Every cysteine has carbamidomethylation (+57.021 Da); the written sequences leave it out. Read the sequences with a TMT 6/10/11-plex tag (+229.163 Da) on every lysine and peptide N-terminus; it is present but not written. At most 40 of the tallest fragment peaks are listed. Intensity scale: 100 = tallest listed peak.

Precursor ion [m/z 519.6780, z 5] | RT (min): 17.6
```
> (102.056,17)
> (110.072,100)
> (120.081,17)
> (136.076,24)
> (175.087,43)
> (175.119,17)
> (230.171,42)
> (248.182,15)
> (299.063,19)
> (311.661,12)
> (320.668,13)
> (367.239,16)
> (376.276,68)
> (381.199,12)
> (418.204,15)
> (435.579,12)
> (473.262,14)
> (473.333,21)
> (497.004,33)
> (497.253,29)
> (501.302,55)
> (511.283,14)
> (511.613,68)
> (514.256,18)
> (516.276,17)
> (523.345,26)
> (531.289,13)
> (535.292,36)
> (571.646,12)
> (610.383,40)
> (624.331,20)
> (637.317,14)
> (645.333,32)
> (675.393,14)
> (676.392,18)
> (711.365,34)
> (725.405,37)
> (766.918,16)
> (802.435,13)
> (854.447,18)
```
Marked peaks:
* 102.056 = immonium E
* 110.072 = immonium H
* 120.081 = immonium F
* 230.171 = cleaved tag
* 376.276 = y1
* 381.199 = b4²⁺
* 435.579 = b7³⁺
* 511.613 = b9³⁺
* 516.276 = precursor-NH3⁵⁺
* 523.345 = y2
* 535.292 = b10³⁺
* 610.383 = y3
* 624.331 = b3
* 637.317 = y9-NH3²⁺
* 725.405 = y4
* 766.918 = b9²⁺
* 802.435 = b10²⁺
* 854.447 = y5
Candidate: HQEHKGEIDAHEDSFK
ID confidence: 99%
Theoretical neutral mass: 2593.3493 Da
Precursor error: +1.6 ppm
Intensity explained: 54%
Backbone bonds with an ion: 10 of 15

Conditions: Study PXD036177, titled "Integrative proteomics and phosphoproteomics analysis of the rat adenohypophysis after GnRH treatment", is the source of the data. Sampled organism(s): Rattus norvegicus. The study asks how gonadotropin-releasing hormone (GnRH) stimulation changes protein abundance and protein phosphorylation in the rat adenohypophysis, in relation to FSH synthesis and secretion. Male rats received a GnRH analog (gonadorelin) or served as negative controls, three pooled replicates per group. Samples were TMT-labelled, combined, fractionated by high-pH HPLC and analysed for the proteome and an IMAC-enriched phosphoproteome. The sample: material: adenohypophysis; multiplexed conditions: negative control and GnRH (gonadorelin) treated. Digest: trypsin. Instrument: Q Exactive HF (fragmentation by HCD).